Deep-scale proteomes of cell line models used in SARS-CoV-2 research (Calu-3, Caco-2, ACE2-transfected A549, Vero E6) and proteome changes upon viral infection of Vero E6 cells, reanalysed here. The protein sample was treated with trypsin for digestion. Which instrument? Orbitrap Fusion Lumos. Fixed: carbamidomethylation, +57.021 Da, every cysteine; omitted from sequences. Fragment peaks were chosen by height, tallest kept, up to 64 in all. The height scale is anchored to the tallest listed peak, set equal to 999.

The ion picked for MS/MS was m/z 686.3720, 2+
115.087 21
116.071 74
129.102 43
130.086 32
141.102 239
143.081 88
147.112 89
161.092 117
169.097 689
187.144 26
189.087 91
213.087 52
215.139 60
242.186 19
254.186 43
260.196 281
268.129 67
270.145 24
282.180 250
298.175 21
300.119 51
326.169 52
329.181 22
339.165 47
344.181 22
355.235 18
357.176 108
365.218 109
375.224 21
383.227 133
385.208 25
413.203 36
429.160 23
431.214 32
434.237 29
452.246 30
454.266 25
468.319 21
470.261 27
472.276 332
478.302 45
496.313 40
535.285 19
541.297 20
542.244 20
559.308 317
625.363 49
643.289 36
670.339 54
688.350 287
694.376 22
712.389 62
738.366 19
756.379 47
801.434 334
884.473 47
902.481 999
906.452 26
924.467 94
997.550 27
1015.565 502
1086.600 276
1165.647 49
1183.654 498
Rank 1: STPAITLESPDIK [99%]
Modified residues: none | Calculated mass: 1370.7293 Da | Error: +0.1 ppm | Bond coverage: 11 of 12 | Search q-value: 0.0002 | Observed mass: 1370.729 Da
Peaks accounted for:
- 129.102: y1-H2O
- 130.086: y1-NH3
- 141.102: internal-PA-CO
- 147.112: y1
- 161.092: a2
- 169.097: internal-PA
- 187.144: internal-IT-CO
- 189.087: b2
- 213.087: internal-PD
- 215.139: internal-IT
- 242.186: y2-H2O
- 260.196: y2
- 268.129: b3-H2O
- 270.145: internal-TPA
- 282.180: internal-PAI
- 300.119: internal-SPD
- 326.169: internal-PDI
- 329.181: a4
- 339.165: b4-H2O
- 344.181: internal-TLE
- 357.176: b4
- 375.224: y3
- 383.227: internal-TPAI
- 413.203: internal-SPDI
- 429.160: internal-ESPD
- 431.214: internal-TLES
- 452.246: b5-H2O
- 454.266: y4-H2O
- 470.261: b5
- 472.276: y4
- 496.313: internal-PAITL
- 541.297: y5-H2O
- 559.308: y5
- 670.339: y6-H2O
- 688.350: y6
- 801.434: y7
- 884.473: y8-H2O
- 902.481: y8
- 997.550: y9-H2O
- 1015.565: y9
- 1086.600: y10
- 1165.647: y11-H2O
- 1183.654: y11